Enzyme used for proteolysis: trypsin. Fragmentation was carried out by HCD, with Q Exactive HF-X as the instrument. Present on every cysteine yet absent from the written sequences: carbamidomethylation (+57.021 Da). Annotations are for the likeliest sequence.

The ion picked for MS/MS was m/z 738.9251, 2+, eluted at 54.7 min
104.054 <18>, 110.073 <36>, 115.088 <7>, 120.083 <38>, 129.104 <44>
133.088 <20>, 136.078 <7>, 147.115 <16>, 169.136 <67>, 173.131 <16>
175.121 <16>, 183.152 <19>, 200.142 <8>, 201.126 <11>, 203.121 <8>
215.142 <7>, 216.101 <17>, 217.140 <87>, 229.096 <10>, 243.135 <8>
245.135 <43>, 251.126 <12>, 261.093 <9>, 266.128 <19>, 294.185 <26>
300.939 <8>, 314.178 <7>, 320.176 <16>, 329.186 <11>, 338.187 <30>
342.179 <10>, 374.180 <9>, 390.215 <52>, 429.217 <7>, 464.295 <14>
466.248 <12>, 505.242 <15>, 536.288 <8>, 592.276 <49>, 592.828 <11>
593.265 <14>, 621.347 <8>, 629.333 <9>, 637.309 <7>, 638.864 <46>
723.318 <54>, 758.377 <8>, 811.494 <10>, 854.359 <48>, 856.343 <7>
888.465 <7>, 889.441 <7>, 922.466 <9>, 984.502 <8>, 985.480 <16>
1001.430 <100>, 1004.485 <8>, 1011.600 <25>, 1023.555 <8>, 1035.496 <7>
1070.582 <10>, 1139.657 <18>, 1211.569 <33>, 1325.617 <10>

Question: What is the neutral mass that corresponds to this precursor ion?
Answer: Take the m/z, subtract 1.00728, multiply what remains by 2, and you get 1475.836 Da.

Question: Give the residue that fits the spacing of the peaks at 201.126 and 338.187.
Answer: That is a gap of 137.061, so it matches histidine (H) (residue mass 137.059).

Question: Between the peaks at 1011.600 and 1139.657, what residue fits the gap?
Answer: Subtraction gives 128.057, which matches the residue mass of glutamine (Q) (128.059).

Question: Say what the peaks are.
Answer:
147.115: y1 +K
294.185: y2 +F
464.295: y4 +GI
1011.600: y9
1139.657: y10 +Q
638.864: y11^2+ +H
201.126: b2 +SI
338.187: b3 +H
466.248: b4 +Q
1070.582: b10
129.104: y1-H2O
320.176: b3-H2O
173.131: a2
329.186: QSI internal
110.073: H immonium
120.083: F immonium

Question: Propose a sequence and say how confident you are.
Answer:
1) SIHQSIFTVGIFK (high)
Likely interfering peptide: LMESLDAKNPIFMMSDSGAR (3+, m/z 738.36): y1 175.121, b2 245.135, b3 374.180, y4 390.215, y5 505.242, y6 592.276, y7 723.318, y8 854.359, b8 888.465, y9 1001.430, y11 1211.569, y12 1325.617